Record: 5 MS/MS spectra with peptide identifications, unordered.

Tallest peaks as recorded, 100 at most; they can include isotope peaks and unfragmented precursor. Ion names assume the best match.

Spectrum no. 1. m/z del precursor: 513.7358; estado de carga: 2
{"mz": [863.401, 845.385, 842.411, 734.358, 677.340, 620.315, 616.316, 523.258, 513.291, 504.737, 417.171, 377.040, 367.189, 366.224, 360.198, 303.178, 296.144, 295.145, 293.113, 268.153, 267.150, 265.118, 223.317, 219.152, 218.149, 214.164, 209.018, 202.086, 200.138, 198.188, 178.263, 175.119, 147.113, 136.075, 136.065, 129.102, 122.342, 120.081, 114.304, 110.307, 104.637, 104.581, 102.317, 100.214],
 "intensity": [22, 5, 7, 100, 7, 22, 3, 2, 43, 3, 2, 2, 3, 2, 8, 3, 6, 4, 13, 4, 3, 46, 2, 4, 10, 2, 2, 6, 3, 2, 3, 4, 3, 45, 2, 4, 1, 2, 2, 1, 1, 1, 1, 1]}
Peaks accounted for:
| m/z | ion |
|---|---|
| 175.119 | y1 |
| 303.178 | y2 |
| 360.198 | y3 |
| 523.258 | y4 |
| 620.315 | y5 |
| 677.340 | y6 |
| 734.358 | y7 |
| 863.401 | y8 |
| 293.113 | b2 |
| 845.385 | y8-H2O |
| 265.118 | a2 |
| 136.075 | immonium Y |
Best hit: YEGGPYGQR
Estimated confidence: near certain, 99%
Share of listed intensity explained: 67%
Cleavages seen: 8 of 8
Order not fixed by the main ion series: none

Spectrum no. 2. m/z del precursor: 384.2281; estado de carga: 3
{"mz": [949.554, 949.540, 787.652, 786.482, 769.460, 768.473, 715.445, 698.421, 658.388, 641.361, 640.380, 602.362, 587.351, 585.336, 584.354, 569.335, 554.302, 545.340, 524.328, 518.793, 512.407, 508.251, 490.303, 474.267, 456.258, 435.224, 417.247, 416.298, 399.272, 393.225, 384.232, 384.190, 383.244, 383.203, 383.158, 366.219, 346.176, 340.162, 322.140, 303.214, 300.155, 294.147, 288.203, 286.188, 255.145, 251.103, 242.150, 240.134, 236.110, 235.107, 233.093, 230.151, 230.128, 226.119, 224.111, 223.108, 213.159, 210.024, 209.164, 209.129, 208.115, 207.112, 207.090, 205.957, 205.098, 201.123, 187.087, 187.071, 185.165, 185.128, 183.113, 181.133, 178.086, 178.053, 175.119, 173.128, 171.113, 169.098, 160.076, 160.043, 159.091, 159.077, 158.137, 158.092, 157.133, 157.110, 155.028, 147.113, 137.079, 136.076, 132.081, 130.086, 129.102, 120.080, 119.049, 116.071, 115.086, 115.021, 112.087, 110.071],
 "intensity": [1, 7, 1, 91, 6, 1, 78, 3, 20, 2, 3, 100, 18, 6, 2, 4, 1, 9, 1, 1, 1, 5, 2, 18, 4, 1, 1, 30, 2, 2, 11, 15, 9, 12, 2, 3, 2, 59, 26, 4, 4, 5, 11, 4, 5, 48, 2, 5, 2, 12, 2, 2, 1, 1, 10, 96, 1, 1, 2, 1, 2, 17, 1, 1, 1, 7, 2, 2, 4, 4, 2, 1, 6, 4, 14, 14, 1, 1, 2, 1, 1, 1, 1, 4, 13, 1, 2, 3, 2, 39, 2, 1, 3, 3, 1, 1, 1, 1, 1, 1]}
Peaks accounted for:
| m/z | ion |
|---|---|
| 147.113 | y1 |
| 303.214 | y2 |
| 416.298 | y3 |
| 545.340 | y4 |
| 602.362 | y5 |
| 715.445 | y6 |
| 786.482 | y7 |
| 949.540 | y8 |
| 518.793 | y9²⁺ |
| 201.123 | b2 |
| 435.224 | b4 |
| 129.102 | y1-H2O |
| 130.086 | y1-NH3 |
| 286.188 | y2-NH3 |
| 399.272 | y3-NH3 |
| 584.354 | y5-H2O |
| 585.336 | y5-NH3 |
| 698.421 | y6-NH3 |
| 768.473 | y7-H2O |
| 769.460 | y7-NH3 |
| 183.113 | b2-H2O |
| 346.176 | b3-H2O |
| 173.128 | a2 |
| 157.133 | int(AL-CO) |
| 159.077 | int(GE-CO) |
| 171.113 | int(LG) |
| 185.128 | int(AL) |
| 187.071 | int(GE) |
| 207.112 | int(YA-CO) |
| 223.108 | int(SY-CO) |
| 233.093 | int(SY-H2O) |
| 235.107 | int(YA) |
| 242.150 | int(ALG) |
| 251.103 | int(SY) |
| 300.155 | int(LGE) |
| 322.140 | int(SYA) |
| 456.258 | int(GEIR) |
| 112.087 | immonium R-NH3 |
| 136.076 | immonium Y |
| 137.079 | immonium Y 13C |
| 158.137 | int(AL-CO) 13C |
| 208.115 | int(YA-CO) 13C |
| 224.111 | int(SY-CO) 13C |
| 236.110 | int(YA) 13C |
Best hit: ISYALGEIRK with an M+1 precursor
Estimated confidence: near certain, 99%
Share of listed intensity explained: 70%
Cleavages seen: 9 of 9
From protein: QKR58E-1 (qkr58E-1, O44435)
Order not fixed by the main ion series: none

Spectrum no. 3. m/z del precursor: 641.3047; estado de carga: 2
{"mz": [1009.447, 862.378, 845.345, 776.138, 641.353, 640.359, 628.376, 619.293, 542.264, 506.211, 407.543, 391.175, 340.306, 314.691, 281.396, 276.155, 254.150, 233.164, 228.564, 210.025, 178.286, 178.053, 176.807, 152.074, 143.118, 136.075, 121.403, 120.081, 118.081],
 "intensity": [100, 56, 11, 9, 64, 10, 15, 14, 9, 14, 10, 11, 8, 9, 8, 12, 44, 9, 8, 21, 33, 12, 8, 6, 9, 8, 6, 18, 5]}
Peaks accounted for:
| m/z | ion |
|---|---|
| 276.155 | y2 |
| 506.211 | y4 |
| 619.293 | y5 |
| 862.378 | y7 |
| 1009.447 | y8 |
| 845.345 | y7-NH3 |
| 254.150 | b3-H2O |
| 120.081 | immonium F |
Best hit: GTIFNELDDEK with an M+1 precursor
Estimated confidence: near certain, 99%
Share of listed intensity explained: 49%
Cleavages seen: 5 of 10
Order not fixed by the main ion series: G1-I3, N5-E6, E10-K11

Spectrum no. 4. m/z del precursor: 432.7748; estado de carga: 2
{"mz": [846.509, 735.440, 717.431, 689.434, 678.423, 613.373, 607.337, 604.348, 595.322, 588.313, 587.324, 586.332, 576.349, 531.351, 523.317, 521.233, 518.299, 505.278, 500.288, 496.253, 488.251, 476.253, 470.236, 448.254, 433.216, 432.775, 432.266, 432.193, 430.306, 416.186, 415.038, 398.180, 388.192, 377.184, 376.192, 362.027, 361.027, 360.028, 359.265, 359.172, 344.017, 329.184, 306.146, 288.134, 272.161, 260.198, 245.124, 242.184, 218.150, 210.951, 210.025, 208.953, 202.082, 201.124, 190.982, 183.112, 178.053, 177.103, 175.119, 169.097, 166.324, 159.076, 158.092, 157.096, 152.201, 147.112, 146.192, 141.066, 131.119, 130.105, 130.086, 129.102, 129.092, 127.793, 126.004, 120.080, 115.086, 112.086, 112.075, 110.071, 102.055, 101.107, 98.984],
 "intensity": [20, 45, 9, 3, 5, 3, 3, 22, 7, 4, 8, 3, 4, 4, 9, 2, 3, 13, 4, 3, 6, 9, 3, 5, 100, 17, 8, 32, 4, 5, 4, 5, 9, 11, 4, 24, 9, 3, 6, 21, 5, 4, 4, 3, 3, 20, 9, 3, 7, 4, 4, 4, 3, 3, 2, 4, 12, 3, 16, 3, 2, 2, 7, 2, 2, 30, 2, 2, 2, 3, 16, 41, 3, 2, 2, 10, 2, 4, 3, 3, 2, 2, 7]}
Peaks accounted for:
| m/z | ion |
|---|---|
| 147.112 | y1 |
| 260.198 | y2 |
| 359.265 | y3 |
| 430.306 | y4 |
| 531.351 | y5 |
| 678.423 | y6 |
| 735.440 | y7 |
| 505.278 | b5 |
| 604.348 | b6 |
| 717.431 | b7 |
| 129.102 | y1-H2O |
| 130.086 | y1-NH3 |
| 169.097 | b2-NH3 |
| 488.251 | b5-NH3 |
| 586.332 | b6-H2O |
| 587.324 | b6-NH3 |
| 101.107 | a1 |
| 576.349 | a6 |
| 689.434 | a7 |
| 272.161 | int(TAV) |
| 288.134 | int(GFT-H2O) |
| 306.146 | int(GFT) |
| 377.184 | int(GFTA) |
| 120.080 | immonium F |
| 130.105 | y1-H2O 13C |
Best hit: KGFTAVLK with an M+1 precursor
Estimated confidence: near certain, 99%
Share of listed intensity explained: 38%
Cleavages seen: 7 of 7
Order not fixed by the main ion series: none

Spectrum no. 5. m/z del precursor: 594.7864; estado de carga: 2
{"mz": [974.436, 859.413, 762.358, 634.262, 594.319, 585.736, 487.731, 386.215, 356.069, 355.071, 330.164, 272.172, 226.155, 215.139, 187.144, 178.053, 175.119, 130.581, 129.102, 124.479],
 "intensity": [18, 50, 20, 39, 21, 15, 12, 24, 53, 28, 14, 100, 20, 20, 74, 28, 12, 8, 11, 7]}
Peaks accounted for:
| m/z | ion |
|---|---|
| 175.119 | y1 |
| 272.172 | y2 |
| 386.215 | y3 |
| 634.262 | y5 |
| 762.358 | y6 |
| 859.413 | y7 |
| 974.436 | y8 |
| 215.139 | b2 |
| 330.164 | b3 |
| 187.144 | a2 |
| 226.155 | int(PK) |
Best hit: TIDPKPC(+47.98)NPR
Estimated confidence: very likely, 85%
Share of listed intensity explained: 68%
Cleavages seen: 7 of 9
Order not fixed by the main ion series: T1-I2, P6-C7

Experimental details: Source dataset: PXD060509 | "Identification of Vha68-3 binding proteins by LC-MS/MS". Organism: Drosophila melanogaster. The study identifies proteins that bind Vha68-3 in Drosophila S2 cells. HA-tagged Vha68-3 was expressed and immunoprecipitated with anti-HA beads, and bound proteins were identified by label-free LC-MS/MS and compared with a control immunoprecipitation. Protein cleavage by trypsin. Run on Orbitrap Fusion Lumos. Where isotope peaks gave a fragment's charge, it was converted to its singly charged m/z.